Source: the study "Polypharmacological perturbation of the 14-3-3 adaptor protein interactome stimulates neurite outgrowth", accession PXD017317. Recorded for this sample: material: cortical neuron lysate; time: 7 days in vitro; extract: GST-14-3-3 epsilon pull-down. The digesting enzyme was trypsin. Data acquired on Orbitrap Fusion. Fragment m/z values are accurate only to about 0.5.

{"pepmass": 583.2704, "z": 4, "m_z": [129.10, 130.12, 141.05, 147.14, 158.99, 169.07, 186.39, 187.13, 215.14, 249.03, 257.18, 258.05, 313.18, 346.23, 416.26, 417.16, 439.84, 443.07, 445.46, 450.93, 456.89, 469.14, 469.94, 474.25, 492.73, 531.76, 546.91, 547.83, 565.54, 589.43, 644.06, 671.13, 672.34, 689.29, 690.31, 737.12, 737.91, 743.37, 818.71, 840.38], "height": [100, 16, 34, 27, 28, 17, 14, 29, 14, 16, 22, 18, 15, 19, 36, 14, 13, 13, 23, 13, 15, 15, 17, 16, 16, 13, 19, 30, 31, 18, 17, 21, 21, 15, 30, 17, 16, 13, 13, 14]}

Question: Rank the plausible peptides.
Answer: ADAGKDANNPAEDGDAKTDQAQK
Est. probability: 90%
Next best: ADAGKDANNPAENGDAKTDQAQK at M+1 10%

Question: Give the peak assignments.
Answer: 129.10 -> y1-H2O | 690.31 -> y6 | 547.83 -> b17+++ | 187.13 -> b2 | 147.14 -> y1 | 445.46 -> y8++ | 257.18 -> y2-H2O | 346.23 -> y3 | 169.07 -> b2-H2O | 474.25 -> y4 | 689.29 -> y13++ | 840.38 -> b9-NH3 | 743.37 -> b8

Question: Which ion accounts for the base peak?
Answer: At m/z 129.10 the ion is y1-H2O, which denotes the last residue (K), charge 1+ after loss of water.

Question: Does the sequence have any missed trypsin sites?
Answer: Yes; the enzyme missed 2, after K5 and K17.